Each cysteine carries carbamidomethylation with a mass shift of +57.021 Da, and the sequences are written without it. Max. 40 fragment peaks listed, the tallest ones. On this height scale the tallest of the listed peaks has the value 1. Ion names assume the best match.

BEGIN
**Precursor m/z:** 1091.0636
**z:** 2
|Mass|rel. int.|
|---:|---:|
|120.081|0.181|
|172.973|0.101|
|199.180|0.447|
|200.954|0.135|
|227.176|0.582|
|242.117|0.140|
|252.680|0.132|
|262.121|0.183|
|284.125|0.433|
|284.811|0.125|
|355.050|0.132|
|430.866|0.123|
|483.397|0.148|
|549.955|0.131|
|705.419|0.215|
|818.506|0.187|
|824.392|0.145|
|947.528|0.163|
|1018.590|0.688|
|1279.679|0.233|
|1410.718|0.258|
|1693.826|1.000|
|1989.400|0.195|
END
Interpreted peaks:
- imm(F), 120.081
- a2, 199.180
- b2, 227.176
- internal PGE, 284.125
- y7, 705.419
- y8, 818.506
- y9, 947.528
- y10, 1018.590
- y12, 1279.679
- y13, 1410.718
- y16, 1693.826
What it could be:
  LLFNPGEMNFAEITGTTVVK: highly likely
Modifications: none | Chemical formula: C99H157N23O30S | Theoretical neutral mass: 2180.1187 Da | Matched intensity: 72% | Backbone bonds with an ion: 8 of 19 | Neutral mass: 2180.113 Da | Residues the ladder does not order: F3-N4, P5-E7, N9-F10, T14-K20

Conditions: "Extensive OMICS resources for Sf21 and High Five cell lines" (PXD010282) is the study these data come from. The study covers Spodoptera frugiperda and Trichoplusia ni. Sample details: strain: High Five; material: cells; extract: tryptic peptides, high pH reversed-phase prefractionated; method: MaxQuant Andromeda peak list, HCD FTMS. Proteins were cut into peptides with trypsin. Processing: isotope clusters collapsed and converted to charge 1; other peaks left as measured.